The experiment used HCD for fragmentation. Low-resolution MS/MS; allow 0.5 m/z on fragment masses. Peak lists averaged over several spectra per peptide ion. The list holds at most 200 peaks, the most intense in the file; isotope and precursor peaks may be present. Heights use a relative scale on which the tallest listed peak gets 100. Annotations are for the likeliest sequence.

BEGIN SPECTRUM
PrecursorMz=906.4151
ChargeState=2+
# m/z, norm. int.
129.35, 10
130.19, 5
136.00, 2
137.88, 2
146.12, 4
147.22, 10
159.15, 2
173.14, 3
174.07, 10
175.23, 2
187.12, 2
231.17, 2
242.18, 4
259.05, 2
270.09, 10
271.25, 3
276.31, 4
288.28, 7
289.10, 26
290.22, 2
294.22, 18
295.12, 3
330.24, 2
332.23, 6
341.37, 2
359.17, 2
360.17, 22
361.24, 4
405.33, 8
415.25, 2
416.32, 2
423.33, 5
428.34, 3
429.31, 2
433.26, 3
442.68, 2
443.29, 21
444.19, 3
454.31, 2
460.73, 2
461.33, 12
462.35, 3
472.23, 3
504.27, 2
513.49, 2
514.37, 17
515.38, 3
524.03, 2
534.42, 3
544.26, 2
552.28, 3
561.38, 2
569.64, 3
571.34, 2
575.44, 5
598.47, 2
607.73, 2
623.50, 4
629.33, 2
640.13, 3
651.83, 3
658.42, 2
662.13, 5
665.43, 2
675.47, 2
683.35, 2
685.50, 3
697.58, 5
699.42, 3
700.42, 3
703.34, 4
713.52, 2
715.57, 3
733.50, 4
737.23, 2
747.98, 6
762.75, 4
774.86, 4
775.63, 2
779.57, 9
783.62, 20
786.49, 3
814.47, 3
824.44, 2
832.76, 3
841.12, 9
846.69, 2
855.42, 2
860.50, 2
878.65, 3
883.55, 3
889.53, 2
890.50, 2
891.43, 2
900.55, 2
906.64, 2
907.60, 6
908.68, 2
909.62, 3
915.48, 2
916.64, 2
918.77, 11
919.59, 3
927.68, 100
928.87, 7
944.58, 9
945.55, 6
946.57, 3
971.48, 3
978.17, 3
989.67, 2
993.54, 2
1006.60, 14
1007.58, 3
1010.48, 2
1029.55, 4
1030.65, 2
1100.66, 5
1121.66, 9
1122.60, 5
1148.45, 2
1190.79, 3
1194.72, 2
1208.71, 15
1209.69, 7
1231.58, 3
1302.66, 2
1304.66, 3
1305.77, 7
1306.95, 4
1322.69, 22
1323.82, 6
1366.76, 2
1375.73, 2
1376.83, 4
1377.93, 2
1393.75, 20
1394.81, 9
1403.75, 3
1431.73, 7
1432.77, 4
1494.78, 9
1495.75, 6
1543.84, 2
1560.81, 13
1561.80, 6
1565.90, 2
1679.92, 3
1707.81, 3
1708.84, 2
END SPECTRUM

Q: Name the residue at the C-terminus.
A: K, lysine.

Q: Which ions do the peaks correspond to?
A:
147.22 y1+
294.22 y2+
423.33 y3+
552.28 y4+
623.50 y5+
779.57 y6+
1006.60 y8+
1121.66 y9+
1208.71 y10+
1322.69 y11+
1393.75 y12+
1494.78 y13+
1565.90 y14+
783.62 y14++
841.12 y15++
276.31 y2-H2O+
405.33 y3-H2O+
889.53 y7-H2O+
890.50 y7-NH3+
989.67 y8-NH3+
1304.66 y11-H2O+
1305.77 y11-NH3+
1375.73 y12-H2O+
472.23 b5-H2O+
1007.58 y8+ M+1
1122.60 y9+ M+1
1209.69 y10+ M+1
1306.95 y11-NH3+ M+1
1323.82 y11+ M+1
1394.81 y12+ M+1
1495.75 y13+ M+1

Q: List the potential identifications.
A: MDATANSDVQRAEEFK (prob. 0.99)

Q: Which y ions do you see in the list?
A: y1, y2, y3, y4, y5, y6, y8, y9, y10, y11, y12, y13, y14 and y15.

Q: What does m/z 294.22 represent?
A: m/z 294.22 is labelled y2+, which refers to the last 2 residues (FK), charge 1+.